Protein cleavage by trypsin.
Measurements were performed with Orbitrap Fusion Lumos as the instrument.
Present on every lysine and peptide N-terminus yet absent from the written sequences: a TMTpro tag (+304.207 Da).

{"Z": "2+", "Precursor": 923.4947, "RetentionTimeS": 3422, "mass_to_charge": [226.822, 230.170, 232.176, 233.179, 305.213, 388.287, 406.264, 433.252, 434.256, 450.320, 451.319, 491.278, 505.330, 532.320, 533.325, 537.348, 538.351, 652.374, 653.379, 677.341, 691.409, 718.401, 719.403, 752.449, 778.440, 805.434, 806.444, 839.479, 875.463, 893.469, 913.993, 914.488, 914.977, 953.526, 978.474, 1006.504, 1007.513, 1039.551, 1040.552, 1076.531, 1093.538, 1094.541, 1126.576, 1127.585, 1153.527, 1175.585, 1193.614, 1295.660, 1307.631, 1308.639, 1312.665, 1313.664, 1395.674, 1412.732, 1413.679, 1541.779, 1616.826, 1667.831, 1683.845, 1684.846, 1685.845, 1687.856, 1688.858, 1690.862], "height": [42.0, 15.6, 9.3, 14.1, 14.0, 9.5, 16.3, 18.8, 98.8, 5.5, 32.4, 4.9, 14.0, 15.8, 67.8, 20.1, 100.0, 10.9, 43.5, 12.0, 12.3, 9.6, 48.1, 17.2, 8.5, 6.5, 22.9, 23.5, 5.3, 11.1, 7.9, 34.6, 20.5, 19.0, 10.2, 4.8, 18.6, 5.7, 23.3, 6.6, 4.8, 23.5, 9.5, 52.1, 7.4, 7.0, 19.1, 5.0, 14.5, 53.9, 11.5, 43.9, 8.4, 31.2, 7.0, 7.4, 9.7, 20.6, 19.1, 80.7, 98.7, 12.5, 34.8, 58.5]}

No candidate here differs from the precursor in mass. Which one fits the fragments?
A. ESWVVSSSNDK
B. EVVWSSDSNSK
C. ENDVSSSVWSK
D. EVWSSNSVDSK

EVWSSNSVDSK, candidate D. Totals of matched b and y ions: 6 for A, 8 for B, 6 for C and 20 for D.

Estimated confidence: very high, 99%
Fragment assignments: {"y1 +K": 451.319, "y2 +S": 538.351, "y3 +D": 653.379, "y4 +V": 752.449, "y5 +S": 839.479, "y6 +N": 953.526, "y7 +S": 1040.552, "y8 +S": 1127.585, "y9 +W": 1313.664, "y10 +V": 1412.732, "b1 +E": 434.256, "b2 +V": 533.325, "b3 +W": 719.403, "b4 +S": 806.444, "b5 +S": 893.469, "b6 +N": 1007.513, "b7 +S": 1094.541, "b8 +V": 1193.614, "b9 +D": 1308.639, "b10 +S": 1395.674, "y9-H2O": 1295.660, "b5-H2O": 875.463, "b7-H2O": 1076.531, "a1": 406.264, "a2": 505.330, "a3": 691.409, "a4": 778.440, "precursor-H2O++": 914.488, "precursor-NH3++": 914.977, "whole tag": 305.213}